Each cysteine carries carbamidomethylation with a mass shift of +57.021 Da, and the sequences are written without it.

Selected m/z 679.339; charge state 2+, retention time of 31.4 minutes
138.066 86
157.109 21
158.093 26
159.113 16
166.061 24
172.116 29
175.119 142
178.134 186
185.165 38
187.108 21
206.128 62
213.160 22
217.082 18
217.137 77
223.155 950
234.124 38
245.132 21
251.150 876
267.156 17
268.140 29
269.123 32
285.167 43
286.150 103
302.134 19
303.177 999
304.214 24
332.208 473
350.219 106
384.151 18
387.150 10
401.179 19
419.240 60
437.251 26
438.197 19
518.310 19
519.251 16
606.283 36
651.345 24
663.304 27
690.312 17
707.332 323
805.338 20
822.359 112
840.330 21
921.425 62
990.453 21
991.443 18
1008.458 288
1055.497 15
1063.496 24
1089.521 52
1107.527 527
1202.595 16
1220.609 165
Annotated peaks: 175.119 = y1 +R; 303.177 = y2 +Q; 519.251 = y4 +TD; 606.283 = y5 +S; 707.332 = y6 +T; 822.359 = y7 +D; 921.425 = y8 +V; 1008.458 = y9 +S; 1107.527 = y10 +V; 1220.609 = y11 +L; 251.150 = b2 +HL; 350.219 = b3 +V; 437.251 = b4 +S; 651.345 = b6 +VD; 1055.497 = b10; 157.109 = y1-H2O; 158.093 = y1-NH3; 285.167 = y2-H2O; 286.150 = y2-NH3; 401.179 = y3-NH3; 690.312 = y6-NH3; 805.338 = y7-NH3; 990.453 = y9-H2O; 1089.521 = y10-H2O; 1202.595 = y11-H2O; 332.208 = b3-H2O; 419.240 = b4-H2O; 518.310 = b5-H2O; 223.155 = a2; 159.113 = int VS-CO; 185.165 = int LV-CO; 187.108 = int VS; 213.160 = int LV; 217.082 = int DT; 302.134 = int SVD
Proposed sequence: HLVSVDTSTDQR [0.99]
PTMs: none
Chemical formula: C55H92N18O22
Monoisotopic mass: 1356.6634 Da
Matched intensity: 88%
Bonds covered: 10 of 11
Protein: Protein translocase subunit SecD (secD, Q73PW4)
Organism: Treponema denticola
Measured neutral mass: 1356.663 Da
Stretches of unproven order: T9-D10

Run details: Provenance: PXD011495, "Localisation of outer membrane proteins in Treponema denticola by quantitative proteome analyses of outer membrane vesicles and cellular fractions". Sampled organism(s): Treponema denticola ATCC 35405. Sample details: strain: ATCC 35405. Proteins were digested with trypsin. Instrument for these spectra: Q Exactive.